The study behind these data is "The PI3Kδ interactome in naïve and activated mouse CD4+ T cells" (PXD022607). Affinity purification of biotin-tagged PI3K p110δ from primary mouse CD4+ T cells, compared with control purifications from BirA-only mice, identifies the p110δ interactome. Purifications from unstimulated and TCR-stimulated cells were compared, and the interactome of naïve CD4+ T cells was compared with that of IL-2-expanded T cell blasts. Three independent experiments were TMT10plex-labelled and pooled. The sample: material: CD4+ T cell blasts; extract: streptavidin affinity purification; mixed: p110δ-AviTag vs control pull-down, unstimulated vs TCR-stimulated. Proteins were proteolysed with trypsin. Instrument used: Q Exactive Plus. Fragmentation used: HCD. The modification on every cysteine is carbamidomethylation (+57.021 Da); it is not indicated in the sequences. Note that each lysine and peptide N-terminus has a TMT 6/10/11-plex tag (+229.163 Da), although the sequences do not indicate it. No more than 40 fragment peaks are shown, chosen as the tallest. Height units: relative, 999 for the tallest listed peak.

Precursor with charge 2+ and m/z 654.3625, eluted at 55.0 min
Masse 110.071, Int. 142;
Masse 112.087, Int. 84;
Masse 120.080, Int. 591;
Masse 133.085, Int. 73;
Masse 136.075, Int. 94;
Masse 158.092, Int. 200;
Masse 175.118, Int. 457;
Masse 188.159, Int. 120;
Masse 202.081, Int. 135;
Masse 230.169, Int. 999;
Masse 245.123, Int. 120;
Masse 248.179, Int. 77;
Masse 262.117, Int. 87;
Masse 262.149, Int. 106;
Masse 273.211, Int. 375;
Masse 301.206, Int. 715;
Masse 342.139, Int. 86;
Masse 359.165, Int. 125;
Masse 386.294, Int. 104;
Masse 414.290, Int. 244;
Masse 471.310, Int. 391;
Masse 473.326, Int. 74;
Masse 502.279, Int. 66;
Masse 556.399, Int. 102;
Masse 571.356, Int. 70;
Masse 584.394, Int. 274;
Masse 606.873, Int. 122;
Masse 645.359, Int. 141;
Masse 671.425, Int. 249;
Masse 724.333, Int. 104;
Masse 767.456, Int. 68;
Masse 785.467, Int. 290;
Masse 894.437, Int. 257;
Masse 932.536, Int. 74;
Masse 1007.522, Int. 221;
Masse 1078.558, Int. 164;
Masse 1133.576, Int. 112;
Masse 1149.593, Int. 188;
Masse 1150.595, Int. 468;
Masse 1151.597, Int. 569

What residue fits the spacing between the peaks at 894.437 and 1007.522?
The distance between the peaks is 113.085, which fits the residue mass of leucine or isoleucine (L/I), 113.084.

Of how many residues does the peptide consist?
A total of 10 residues.

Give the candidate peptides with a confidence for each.
1. ALGLSNFNSR | secure

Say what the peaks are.
imm R-NH3 = 112.087, imm F = 120.080, y1-NH3 = 158.092, y1 = 175.118, internal SN = 202.081, cleaved tag = 230.169, y2-NH3 = 245.123, internal NF = 262.117, y2 = 262.149, a1 = 273.211, b1 = 301.206, y3-NH3 = 359.165, a2 = 386.294, b2 = 414.290, b3 = 471.310, a4 = 556.399, b4 = 584.394, parent-H2O^2+ = 645.359, b5 = 671.425, y6 = 724.333, b6-H2O = 767.456, b6 = 785.467, y8 = 894.437, b7 = 932.536, y9 = 1007.522

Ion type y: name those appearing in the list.
y1, y2, y6, y8 and y9.

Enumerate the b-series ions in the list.
b1, b2, b3, b4, b5, b6 and b7.